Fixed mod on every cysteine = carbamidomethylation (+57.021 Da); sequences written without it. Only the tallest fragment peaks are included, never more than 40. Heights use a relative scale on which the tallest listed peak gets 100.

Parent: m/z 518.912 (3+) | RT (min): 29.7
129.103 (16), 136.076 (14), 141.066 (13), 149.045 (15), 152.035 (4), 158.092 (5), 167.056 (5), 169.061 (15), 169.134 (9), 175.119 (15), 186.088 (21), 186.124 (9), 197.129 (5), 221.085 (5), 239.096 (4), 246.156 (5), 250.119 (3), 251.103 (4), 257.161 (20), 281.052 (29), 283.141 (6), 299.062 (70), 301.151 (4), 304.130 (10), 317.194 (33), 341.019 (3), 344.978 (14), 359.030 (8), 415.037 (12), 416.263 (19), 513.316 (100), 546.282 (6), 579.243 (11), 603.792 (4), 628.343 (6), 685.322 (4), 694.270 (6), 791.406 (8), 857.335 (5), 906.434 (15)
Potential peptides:
* ANYDGKDYDPVAAR (secure, 99%)
Elemental formula: C67H99N19O24; Calculated mass: 1553.7110 Da; Matched intensity: 57%; Backbone bonds with an ion: 11 of 13; Protein: Microtubule-associated protein RP/EB family member 1 (MAPRE1, Q15691); Protein positions: 117-130; Taxon: Homo sapiens; Neutral mass: 1553.714 Da; Order not fixed by the main ion series: A1-N2, G5-K6
Peak identities:
175.119  y1
246.156  y2
317.194  y3
416.263  y4
513.316  y5
257.161  y5^2
628.343  y6
791.406  y7
906.434  y8
546.282  y10^2
603.792  y11^2
685.322  y12^2
186.088  b2
169.061  b2-NH3
158.092  a2
169.134  PV-CO internal
186.124  GK internal
197.129  PV internal
301.151  DGK internal
136.076  Imm-Y

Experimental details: Taxon: Homo sapiens. These are HCD spectra.